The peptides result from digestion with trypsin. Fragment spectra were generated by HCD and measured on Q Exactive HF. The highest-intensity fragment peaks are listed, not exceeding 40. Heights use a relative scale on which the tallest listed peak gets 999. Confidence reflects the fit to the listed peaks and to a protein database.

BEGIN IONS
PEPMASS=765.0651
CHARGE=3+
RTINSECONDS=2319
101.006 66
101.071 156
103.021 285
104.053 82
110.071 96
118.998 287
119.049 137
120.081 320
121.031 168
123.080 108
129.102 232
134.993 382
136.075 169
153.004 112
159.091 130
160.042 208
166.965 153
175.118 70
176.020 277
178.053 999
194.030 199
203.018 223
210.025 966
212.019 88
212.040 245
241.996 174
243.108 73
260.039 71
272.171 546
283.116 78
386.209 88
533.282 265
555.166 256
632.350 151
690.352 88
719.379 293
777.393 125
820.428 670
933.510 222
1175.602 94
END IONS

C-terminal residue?
Arginine (R)

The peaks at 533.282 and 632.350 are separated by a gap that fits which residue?
The separation is 99.068, consistent with valine (V) at residue mass 99.068.

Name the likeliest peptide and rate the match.
QKEVQMNFLNQLTSVFNPR [confident, 99%]

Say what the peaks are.
820.428 is y7, 272.171 is y2, 120.081 is b2-H2O²⁺, 719.379 is y6, 533.282 is y4, 933.510 is y8, 101.071 is a1, 632.350 is y5, 1175.602 is y10, 104.053 is Imm-M, 175.118 is y1

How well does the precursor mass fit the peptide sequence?
m/z calculated: 765.0634. Resulting error: +2.2 ppm.

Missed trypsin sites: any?
Yes: after K2 (1 in all).

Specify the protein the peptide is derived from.
E3 ubiquitin-protein ligase UBR4 (Ubr4, A2AN08), residues 186 to 204.

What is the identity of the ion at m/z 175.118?
What appears at m/z 175.118 is y1, namely the last residue (R), charge 1+.